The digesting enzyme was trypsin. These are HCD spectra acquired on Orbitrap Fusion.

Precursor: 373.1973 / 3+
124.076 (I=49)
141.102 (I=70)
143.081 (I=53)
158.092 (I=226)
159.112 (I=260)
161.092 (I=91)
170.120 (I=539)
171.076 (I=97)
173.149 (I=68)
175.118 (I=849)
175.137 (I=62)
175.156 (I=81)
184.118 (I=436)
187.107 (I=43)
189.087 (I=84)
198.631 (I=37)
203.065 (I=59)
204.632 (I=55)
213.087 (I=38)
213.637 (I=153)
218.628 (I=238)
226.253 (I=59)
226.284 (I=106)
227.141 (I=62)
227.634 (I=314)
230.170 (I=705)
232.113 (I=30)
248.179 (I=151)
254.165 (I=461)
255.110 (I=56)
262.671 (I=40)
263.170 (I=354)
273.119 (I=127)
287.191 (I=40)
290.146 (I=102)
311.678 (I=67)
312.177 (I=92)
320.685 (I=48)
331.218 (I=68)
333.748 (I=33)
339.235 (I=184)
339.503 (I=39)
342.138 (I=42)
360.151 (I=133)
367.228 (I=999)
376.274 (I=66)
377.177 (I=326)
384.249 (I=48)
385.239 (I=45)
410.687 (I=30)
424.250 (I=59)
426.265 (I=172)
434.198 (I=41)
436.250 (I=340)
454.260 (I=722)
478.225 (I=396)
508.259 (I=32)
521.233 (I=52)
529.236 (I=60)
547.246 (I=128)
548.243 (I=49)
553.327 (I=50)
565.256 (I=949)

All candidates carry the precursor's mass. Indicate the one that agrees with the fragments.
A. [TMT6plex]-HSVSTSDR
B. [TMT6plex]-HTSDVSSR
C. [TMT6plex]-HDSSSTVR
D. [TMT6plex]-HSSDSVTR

It is A, [TMT6plex]-HSVSTSDR. Matching the b and y ions to the spectrum gives 11 for A, 3 for B, 3 for C and 5 for D.

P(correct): 0.99
Annotated peaks: 158.092 y1-NH3, 159.112 int(SV-CO), 161.092 int(ST-CO), 171.076 int(ST-H2O), 175.118 y1, 184.118 b1 2+, 187.107 int(SV), 189.087 int(ST), 203.065 int(SD), 218.628 b2-H2O 2+, 227.634 b2 2+, 230.170 intact tag, 273.119 y2-NH3, 290.146 y2, 311.678 b4-H2O 2+, 320.685 b4 2+, 339.235 a1, 360.151 y3-NH3, 367.228 b1, 377.177 y3, 426.265 a2, 436.250 b2-H2O, 454.260 b2, 478.225 y4, 547.246 y5-H2O, 553.327 b3, 565.256 y5